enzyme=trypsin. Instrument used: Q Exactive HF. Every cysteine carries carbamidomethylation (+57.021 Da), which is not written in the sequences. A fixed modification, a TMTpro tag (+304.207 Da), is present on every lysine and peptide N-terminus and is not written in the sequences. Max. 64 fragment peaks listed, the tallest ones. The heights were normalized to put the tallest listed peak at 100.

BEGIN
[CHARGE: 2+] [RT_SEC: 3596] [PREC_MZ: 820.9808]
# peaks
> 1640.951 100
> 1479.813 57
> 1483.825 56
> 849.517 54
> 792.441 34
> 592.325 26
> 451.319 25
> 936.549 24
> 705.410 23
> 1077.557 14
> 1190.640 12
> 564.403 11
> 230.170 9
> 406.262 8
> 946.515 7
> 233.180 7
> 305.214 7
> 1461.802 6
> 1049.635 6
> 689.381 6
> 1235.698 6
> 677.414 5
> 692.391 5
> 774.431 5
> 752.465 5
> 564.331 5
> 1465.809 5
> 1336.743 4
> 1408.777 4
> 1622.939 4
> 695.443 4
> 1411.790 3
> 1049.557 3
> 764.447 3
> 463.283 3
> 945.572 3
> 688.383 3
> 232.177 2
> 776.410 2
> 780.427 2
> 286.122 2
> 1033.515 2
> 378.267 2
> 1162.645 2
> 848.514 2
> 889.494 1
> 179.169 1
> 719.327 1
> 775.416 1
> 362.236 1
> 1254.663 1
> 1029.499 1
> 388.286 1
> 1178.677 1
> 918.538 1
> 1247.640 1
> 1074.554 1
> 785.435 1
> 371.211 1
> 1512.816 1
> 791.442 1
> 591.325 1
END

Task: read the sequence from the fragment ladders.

The uncharged mass of the precursor at m/z 820.9808 (2+) is 1639.947 Da.

y ladder, read from the C-terminal end, beginning with water plus a proton (19.018):
y1 451.319: +432.301 = K(+304.21)
y2 564.403: +113.084 = L/I
y3 695.443: +131.040 = M
y4 752.465: +57.022 = G
y5 849.517: +97.052 = P
y6 936.549: +87.032 = S
y7 1049.635: +113.086 = L/I
y8 1178.677: +129.042 = E
y9 1235.698: +57.021 = G
From: last y ion; to: whole peptide (MH+); difference: 405.26 = T with the terminal +304.21

b series from the N-terminal end, starting value H+ (1.007):
b1 406.262: +405.255 = T with the terminal +304.21
b2 463.283: +57.021 = G
b3 592.325: +129.042 = E
b4 705.410: +113.085 = L/I
b5 792.441: +87.031 = S
b6 889.494: +97.053 = P
b7 946.515: +57.021 = G
b8 1077.557: +131.042 = M
b9 1190.640: +113.083 = L/I
Going from the last b ion to the whole peptide (MH+ minus water): 432.30 = K(+304.21)

We match the spectrum to TGEISPGMIK, calculated mass 1639.946 Da. The ladders do not distinguish L from I.

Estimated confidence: confident
Annotation:
  1640.951 parent
  849.517 y5
  792.441 b5
  592.325 b3
  451.319 y1
  936.549 y6
  705.410 b4
  1077.557 b8
  1190.640 b9
  564.403 y2
  406.262 b1
  946.515 b7
  305.214 whole tag
  1049.635 y7
  1235.698 y9
  677.414 a4
  774.431 b5-H2O
  752.465 y4
  564.331 a3
  695.443 y3
  1049.557 a8
  764.447 a5
  463.283 b2
  286.122 internal PGM
  378.267 a1
  1162.645 a9
  889.494 b6
  1178.677 y8
  918.538 y6-H2O